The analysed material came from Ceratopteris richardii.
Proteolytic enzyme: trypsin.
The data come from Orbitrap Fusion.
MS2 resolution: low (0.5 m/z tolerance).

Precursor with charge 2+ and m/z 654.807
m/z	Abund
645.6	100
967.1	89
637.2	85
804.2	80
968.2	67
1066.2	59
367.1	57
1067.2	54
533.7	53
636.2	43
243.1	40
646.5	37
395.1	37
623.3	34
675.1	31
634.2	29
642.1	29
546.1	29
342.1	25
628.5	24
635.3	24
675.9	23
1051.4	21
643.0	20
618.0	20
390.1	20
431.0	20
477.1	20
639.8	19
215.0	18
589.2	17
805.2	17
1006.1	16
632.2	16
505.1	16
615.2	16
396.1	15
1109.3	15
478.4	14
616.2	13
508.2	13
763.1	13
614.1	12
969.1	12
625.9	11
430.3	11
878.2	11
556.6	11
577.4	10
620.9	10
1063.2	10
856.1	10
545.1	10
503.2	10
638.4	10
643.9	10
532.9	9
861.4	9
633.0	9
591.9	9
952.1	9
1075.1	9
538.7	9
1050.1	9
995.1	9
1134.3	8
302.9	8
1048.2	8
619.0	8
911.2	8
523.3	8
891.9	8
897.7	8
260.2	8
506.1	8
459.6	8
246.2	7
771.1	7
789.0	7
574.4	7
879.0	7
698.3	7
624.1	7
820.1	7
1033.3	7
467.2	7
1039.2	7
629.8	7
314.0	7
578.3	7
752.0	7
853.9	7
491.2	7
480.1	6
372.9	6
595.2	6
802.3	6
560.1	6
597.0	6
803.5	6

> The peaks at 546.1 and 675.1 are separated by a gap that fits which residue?
Measured gap 129.0 versus residue mass 129.0: a match to glutamate (E).

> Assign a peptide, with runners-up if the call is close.
LEVYEEDQGAR
Estimated confidence: very strong, 99%

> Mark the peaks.
431.0: y4, 546.1: y5, 675.1: y6, 804.2: y7, 967.1: y8, 1066.2: y9, 533.7: y9^2, 243.1: b2, 342.1: b3, 505.1: b4, 634.2: b5, 763.1: b6, 878.2: b7, 1063.2: b9, 1134.3: b10, 215.0: a2, 314.0: a3, 477.1: a4, 645.6: p-H2O^2, 805.2: y7 iso1, 879.0: b7 iso1, 968.2: y8 iso1

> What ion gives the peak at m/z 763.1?
m/z 763.1 represents b6, namely the first 6 residues (LEVYEE), charge 1+.

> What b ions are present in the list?
b2, b3, b4, b5, b6, b7, b9 and b10.

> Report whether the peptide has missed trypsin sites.
No, none.